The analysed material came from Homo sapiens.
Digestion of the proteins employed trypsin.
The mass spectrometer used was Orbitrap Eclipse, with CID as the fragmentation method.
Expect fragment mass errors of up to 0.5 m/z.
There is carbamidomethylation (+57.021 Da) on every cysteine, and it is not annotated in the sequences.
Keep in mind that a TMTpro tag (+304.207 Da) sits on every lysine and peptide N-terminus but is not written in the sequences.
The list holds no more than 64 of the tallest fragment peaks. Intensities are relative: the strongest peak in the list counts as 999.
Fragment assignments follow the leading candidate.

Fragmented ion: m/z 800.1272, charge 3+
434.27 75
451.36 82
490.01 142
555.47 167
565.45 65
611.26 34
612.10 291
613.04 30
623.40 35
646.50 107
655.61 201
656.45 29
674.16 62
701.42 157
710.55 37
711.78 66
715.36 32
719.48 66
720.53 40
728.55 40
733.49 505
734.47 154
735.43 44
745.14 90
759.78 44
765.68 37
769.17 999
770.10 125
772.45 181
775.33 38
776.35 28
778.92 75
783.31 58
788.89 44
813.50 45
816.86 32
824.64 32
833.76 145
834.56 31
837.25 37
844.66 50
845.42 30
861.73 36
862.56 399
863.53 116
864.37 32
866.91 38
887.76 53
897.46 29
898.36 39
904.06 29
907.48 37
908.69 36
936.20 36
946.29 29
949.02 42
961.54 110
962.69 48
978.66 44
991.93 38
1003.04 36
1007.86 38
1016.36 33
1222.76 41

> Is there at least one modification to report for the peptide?
No, none.

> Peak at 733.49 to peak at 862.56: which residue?
The residue mass of glutamate (E) is 129.04, which matches the gap of 129.07.

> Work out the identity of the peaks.
451.36: y1+ +K | 565.45: y2+ +N | 733.49: y4+ +PA | 862.56: y5+ +E | 978.66: b7+ | 490.01: b7++ | 555.47: b8++ +M | 1222.76: b9+ +L | 612.10: b9++ | 655.61: b10++ +S | 719.48: b11++ +Q | 769.17: b12++ +V | 833.76: b13++ +E | 646.50: b10-H2O++ | 961.54: y6+ or y15++ | 734.47: y4+ M+1 | 863.53: y5+ M+1

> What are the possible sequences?
TAAFVLAMLSQVEPANK (firm, 99%)